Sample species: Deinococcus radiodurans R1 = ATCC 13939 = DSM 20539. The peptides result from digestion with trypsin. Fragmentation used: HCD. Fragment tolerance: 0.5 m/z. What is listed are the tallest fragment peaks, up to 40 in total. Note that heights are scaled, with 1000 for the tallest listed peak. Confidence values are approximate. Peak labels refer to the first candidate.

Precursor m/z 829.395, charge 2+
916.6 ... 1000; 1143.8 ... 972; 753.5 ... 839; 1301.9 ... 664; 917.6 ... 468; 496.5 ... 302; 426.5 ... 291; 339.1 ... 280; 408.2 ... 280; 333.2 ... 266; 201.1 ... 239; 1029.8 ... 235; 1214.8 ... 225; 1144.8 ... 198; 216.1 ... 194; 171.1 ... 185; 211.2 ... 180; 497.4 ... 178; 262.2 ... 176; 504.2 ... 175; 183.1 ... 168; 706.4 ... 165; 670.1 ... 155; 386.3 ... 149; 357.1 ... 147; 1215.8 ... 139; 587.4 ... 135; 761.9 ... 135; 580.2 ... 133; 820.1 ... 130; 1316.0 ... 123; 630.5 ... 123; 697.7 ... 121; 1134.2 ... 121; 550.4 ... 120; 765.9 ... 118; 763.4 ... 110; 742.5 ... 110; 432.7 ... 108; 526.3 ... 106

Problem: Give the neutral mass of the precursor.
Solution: A neutral mass of 1656.775 Da follows from (m/z − 1.00728) × 2.

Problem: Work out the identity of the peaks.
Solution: 201.1: a2, 211.2: b2-18, 262.2: y2, 333.2: y3, 426.5: b4-18, 496.5: y4, 742.5: b7, 753.5: y7, 916.6: y8, 917.6: y8 isotope, 1029.8: y9, 1143.8: y10, 1214.8: y11, 1215.8: y11 isotope, 1301.9: y12

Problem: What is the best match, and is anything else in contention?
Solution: EVQSANLYGAEYASR, probability 99%